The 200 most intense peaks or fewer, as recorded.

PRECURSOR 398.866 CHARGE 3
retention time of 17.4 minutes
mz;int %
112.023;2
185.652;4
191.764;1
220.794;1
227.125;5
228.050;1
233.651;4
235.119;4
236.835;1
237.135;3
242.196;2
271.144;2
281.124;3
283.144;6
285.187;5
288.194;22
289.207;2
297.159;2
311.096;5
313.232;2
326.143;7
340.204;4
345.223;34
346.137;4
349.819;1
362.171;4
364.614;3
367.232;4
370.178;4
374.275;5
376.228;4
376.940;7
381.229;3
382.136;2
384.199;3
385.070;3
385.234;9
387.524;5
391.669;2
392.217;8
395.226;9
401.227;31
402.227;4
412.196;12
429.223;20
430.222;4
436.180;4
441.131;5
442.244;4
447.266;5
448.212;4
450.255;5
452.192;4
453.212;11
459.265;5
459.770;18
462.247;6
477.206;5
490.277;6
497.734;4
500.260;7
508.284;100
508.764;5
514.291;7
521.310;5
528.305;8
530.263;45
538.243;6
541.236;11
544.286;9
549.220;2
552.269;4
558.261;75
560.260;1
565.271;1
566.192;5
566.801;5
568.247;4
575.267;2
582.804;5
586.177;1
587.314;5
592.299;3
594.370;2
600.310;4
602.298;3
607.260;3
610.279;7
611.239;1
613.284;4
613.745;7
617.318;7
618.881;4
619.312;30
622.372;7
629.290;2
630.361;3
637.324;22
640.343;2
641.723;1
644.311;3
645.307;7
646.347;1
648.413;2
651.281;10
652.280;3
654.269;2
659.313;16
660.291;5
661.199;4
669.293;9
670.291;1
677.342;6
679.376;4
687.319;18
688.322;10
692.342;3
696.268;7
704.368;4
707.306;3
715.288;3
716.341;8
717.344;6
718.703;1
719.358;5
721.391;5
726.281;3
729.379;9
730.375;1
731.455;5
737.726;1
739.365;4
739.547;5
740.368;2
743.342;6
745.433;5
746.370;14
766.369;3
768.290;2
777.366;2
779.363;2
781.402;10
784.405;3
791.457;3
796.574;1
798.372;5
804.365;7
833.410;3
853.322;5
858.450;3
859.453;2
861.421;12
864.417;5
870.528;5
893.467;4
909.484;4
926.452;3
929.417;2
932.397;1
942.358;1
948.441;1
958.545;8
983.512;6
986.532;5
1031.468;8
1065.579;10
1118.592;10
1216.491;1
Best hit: SRANEEYGLR, strong, 90%
Mods: none; Explained intensity: 40%; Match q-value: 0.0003; Source protein: Tight junction protein 2 (TJP2, Q9UDY2); Location: 313-322; Neutral mass: 1193.576 Da
Annotated peaks:
  345.223 y3
  401.227 a4
  402.227 a4 M+1
  412.196 b4-NH3
  429.223 b4
  430.222 b4 M+1
  490.277 y4-H2O
  508.284 y4
  530.263 a5
  541.236 b5-NH3
  558.261 b5
  619.312 y5-H2O
  637.324 y5
  659.313 a6
  669.293 b6-H2O
  670.291 b6-H2O M+1
  687.319 b6
  688.322 b6 M+1
  766.369 y6

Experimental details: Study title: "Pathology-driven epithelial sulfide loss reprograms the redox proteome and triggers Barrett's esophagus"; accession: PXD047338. Sampled organism(s): Homo sapiens. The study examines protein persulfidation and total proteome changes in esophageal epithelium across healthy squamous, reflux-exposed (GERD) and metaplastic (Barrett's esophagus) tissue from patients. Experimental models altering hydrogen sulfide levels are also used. Experimental condition: material: esophageal biopsy. The digest was prepared with trypsin. Spectra from timsTOF Pro 2.